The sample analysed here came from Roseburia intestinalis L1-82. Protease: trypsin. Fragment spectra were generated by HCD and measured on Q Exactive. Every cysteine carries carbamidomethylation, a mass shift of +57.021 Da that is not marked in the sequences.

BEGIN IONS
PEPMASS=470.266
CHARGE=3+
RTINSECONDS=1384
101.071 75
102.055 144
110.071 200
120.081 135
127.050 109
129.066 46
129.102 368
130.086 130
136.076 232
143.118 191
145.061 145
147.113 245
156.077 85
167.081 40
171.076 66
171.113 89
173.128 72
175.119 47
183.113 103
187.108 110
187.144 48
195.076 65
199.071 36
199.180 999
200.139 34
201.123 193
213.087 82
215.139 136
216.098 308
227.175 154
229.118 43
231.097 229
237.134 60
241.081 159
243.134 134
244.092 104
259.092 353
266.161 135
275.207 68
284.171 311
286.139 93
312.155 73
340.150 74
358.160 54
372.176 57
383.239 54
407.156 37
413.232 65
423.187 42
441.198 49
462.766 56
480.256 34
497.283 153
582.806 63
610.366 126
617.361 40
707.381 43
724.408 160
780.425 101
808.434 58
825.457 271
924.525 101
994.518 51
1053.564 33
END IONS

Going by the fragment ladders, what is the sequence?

With m/z 470.266 and charge 3+, the precursor has a neutral mass of 1407.776 Da.

y ladder (C-terminus first), start = water + proton (19.018):
y1 147.113: +128.095 = K
y2 284.171: +137.058 = H
y3 383.239: +99.068 = V
y4 497.283: +114.044 = N
y5 610.366: +113.083 = L/I
y6 724.408: +114.042 = N
y7 825.457: +101.049 = T
y8 924.525: +99.068 = V
y9 1053.564: +129.039 = E
Step from the final y ion to the whole peptide (MH+): 355.22 = unidentified residues

The steps fix <gap 355.22>EVTNLNVHK, where a mass stands for residues that they leave open. Leu and Ile weigh the same, so both are written L.

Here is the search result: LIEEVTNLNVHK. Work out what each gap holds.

355.22 = LIE (calculated 355.211)
Its calculated mass is 1407.772 Da, and the precursor gives 1407.776.

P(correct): 99%
Matched peaks: 147.11 y1, 284.17 y2, 383.24 y3, 497.28 y4, 610.37 y5, 724.41 y6, 825.46 y7, 413.23 y7^2, 924.53 y8, 462.77 y8^2, 1053.56 y9, 227.18 b2, 129.10 y1-H2O, 130.09 y1-NH3, 266.16 y2-H2O, 480.26 y4-NH3, 707.38 y6-NH3, 808.43 y7-NH3, 582.81 y10-H2O^2, 199.18 a2, 340.15 internal EEV-H2O, 358.16 internal EEV, 372.18 internal IEE, 102.06 imm. E, 110.07 imm. H